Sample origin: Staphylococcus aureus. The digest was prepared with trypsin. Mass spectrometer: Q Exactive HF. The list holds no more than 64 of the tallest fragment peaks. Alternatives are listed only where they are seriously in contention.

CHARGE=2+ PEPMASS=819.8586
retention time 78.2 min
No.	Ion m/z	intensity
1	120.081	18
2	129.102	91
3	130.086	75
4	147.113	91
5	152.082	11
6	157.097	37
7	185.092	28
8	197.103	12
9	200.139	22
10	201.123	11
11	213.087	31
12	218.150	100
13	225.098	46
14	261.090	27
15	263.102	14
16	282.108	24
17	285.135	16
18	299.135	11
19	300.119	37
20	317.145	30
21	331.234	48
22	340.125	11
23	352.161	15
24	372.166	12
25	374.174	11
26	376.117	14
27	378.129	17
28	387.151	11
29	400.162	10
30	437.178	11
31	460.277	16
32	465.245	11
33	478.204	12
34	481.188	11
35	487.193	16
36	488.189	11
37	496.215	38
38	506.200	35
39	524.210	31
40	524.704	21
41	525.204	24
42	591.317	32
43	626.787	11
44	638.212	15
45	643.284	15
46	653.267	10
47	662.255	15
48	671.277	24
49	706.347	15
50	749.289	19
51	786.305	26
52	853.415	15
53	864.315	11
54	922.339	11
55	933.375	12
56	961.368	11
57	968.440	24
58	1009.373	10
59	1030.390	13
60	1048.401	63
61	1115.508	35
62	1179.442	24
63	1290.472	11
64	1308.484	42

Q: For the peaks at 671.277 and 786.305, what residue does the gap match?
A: The gap equals 115.028 and corresponds to aspartate (D), which has a residue mass of 115.027.

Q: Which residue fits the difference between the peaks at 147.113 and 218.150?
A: Peak-to-peak difference 71.037; matches alanine (A), residue mass 71.037.

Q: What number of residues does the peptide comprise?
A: Residues: 14.

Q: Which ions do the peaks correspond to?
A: 147.113 (y1 +K); 218.150 (y2 +A); 331.234 (y3 +L); 460.277 (y4 +E); 591.317 (y5 +M); 706.347 (y6 +D); 853.415 (y7 +F); 968.440 (y8 +D); 1115.508 (y9 +F); 626.787 (y10 2+ +H); 185.092 (b2 +SP); 300.119 (b3 +D); 387.151 (b4 +S); 524.210 (b5 +H); 671.277 (b6 +F); 786.305 (b7 +D); 933.375 (b8 +F); 1048.401 (b9 +D); 524.704 (b9 2+); 1179.442 (b10 +M); 1308.484 (b11 +E); 129.102 (y1-H2O); 130.086 (y1-NH3); 200.139 (y2-H2O); 201.123 (y2-NH3); 282.108 (b3-H2O); 506.200 (b5-H2O); 653.267 (b6-H2O); 1030.390 (b9-H2O); 1290.472 (b11-H2O); 157.097 (a2); 496.215 (a5); 643.284 (a6); 197.103 (SH-CO internal); 213.087 (PD internal); 225.098 (SH internal); 261.090 (ME internal); 263.102 (FD internal); 285.135 (HF internal); 340.125 (DSH internal); 372.166 (SHF internal); 374.174 (MEL internal); 376.117 (DME internal); 378.129 (DFD internal); 400.162 (HFD internal); 437.178 (PDSH internal); 487.193 (DSHF internal); 120.081 (imm. F); 525.204 (b9 2+ isotope)

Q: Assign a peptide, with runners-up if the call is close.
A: SPDSHFDFDMELAK
Assignment confidence: 0.99
Runners-up: none close

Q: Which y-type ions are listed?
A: y1, y2, y3, y4, y5, y6, y7, y8, y9 and y10.

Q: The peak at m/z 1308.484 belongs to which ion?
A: Ion b11 is the peak at m/z 1308.484: the first 11 residues (SPDSHFDFDME), charge 1+.